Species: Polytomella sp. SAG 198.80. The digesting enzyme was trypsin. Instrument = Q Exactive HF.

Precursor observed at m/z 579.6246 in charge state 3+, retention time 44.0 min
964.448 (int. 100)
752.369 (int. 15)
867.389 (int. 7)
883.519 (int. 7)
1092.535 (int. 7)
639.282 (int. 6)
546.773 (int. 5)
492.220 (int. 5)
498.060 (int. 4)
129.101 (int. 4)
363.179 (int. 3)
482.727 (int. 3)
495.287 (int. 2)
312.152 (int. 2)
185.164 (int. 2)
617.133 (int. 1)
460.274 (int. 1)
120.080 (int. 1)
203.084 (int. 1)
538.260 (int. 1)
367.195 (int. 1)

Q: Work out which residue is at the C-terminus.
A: Arginine [R].

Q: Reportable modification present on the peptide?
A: No, nothing to report.

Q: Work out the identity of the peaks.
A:
m/z 363.179: y3 +GMR
m/z 492.220: y4 +E
m/z 639.282: y5 +F
m/z 752.369: y6 +L
m/z 867.389: y7 +D
m/z 964.448: y8 +P
m/z 482.727: y8(2+)
m/z 1092.535: y9 +K
m/z 546.773: y9(2+)
m/z 538.260: y9-NH3(2+)
m/z 312.152: b3-H2O
m/z 203.084: internal MA
m/z 120.080: F immonium

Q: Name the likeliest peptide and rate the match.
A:
- ESIMALKPDLFEGMR	0.99

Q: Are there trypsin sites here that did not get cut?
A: It has none.

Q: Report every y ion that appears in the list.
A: y3, y4, y5, y6, y7, y8 and y9.

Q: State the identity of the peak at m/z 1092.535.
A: m/z 1092.535 corresponds to y9, i.e. the last 9 residues (KPDLFEGMR), charge 1+.